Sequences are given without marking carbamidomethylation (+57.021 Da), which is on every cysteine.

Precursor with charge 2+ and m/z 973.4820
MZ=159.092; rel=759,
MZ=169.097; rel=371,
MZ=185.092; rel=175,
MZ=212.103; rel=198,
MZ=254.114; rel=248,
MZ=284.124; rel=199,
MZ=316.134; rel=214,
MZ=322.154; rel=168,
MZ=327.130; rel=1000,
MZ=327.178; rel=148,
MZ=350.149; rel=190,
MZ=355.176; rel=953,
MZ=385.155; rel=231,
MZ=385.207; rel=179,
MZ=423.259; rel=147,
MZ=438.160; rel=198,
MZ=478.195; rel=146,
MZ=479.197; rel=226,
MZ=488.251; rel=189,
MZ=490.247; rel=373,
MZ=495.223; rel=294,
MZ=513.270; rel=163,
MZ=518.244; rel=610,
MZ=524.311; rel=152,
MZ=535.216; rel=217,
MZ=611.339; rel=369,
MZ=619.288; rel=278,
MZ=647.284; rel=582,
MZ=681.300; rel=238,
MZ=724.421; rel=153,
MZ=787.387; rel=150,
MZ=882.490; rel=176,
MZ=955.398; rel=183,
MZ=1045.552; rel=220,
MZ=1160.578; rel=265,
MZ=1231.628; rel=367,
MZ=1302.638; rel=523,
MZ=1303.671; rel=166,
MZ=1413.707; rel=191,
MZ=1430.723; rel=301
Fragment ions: 611.339: y5; 1231.628: y11; 1430.723: y13; 1160.578: y10; 385.155: b4-H2O; 1045.552: y9; 316.134: b3; 385.207: int PSSL; 882.490: y8; 724.421: y6; 524.311: y4; 423.259: y3
What it could be:
1. MPSSLQAADYSAISTYLK | 99%
Modifications: none
Elemental formula: C86H136N20O29S
Theoretical neutral mass: 1944.9503 Da
Protein's organism: Cupriavidus metallidurans
Measured neutral mass: 1944.949 Da
Order taken from the database: M1-S3, S4-L5, Q6-A7, S11-A12, Y16-K18

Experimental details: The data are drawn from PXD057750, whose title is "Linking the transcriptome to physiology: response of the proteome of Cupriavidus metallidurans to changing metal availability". The sample analysed here came from Cupriavidus metallidurans CH34. Recorded for this sample: medium: Tris-buffered mineral salt medium with sodium gluconate. The proteins were cleaved with trypsin. The spectra come from Orbitrap Exploris 480, and fragmentation was by HCD.